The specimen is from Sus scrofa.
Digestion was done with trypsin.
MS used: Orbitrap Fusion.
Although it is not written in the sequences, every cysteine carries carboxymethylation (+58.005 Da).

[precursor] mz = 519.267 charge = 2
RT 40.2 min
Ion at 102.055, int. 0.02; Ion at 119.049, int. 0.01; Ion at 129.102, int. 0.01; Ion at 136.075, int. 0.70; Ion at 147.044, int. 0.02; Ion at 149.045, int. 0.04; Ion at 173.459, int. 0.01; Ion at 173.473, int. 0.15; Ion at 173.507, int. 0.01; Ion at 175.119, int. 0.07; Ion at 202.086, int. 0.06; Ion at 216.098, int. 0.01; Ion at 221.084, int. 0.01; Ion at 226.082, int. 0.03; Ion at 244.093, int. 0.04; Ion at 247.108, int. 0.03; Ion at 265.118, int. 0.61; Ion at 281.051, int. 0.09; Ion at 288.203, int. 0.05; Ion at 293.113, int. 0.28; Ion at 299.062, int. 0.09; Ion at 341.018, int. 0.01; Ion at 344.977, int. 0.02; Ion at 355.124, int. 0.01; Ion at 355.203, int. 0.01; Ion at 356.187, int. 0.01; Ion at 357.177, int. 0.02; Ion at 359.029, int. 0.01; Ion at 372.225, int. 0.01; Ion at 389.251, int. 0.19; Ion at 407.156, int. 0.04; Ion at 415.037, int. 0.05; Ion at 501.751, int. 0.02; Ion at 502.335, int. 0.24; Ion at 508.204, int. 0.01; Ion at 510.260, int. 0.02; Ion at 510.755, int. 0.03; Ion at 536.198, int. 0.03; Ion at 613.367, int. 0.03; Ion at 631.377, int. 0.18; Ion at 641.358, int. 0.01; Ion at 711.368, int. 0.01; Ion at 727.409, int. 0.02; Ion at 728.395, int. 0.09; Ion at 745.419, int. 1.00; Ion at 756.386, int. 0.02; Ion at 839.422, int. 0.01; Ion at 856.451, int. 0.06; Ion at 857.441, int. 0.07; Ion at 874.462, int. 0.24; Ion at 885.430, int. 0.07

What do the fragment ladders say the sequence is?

The 2+ precursor at m/z 519.267 corresponds to a neutral mass of 1036.519 Da.

y series, read from the C-terminus, starting from water plus a proton (19.018):
y1 175.119: +156.101 = R
y2 288.203: +113.084 = L/I
y3 389.251: +101.048 = T
y4 502.335: +113.084 = L/I
y5 631.377: +129.042 = E
y6 745.419: +114.042 = N
y7 874.462: +129.043 = E
Mass difference, last y ion to MH+: 163.06 = Y

Here is the b series, read from the N-terminus and starting from a proton (1.007):
b2 293.113: +292.106 = possibly E + Y
b3 407.156: +114.043 = N
b4 536.198: +129.042 = E

The peptide assignment is YENELTLR, for which the calculated mass is 1036.519 Da. Telling L from I takes more than these masses.

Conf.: near certain
Fragment ions: imm E 102.06 | imm Y 136.08 | y1 175.12 | internal EN-28 216.10 | internal EN-18 226.08 | internal EN 244.09 | a2 265.12 | y2 288.20 | b2 293.11 | internal NEL 357.18 | y3-17 372.23 | y3 389.25 | b3 407.16 | y4 502.34 | a4 508.20 | p-18(2+) 510.26 | p-17(2+) 510.76 | b4 536.20 | y5-18 613.37 | y5 631.38 | y6-18 727.41 | y6-17 728.40 | y6 745.42 | y7-18 856.45 | y7-17 857.44 | y7 874.46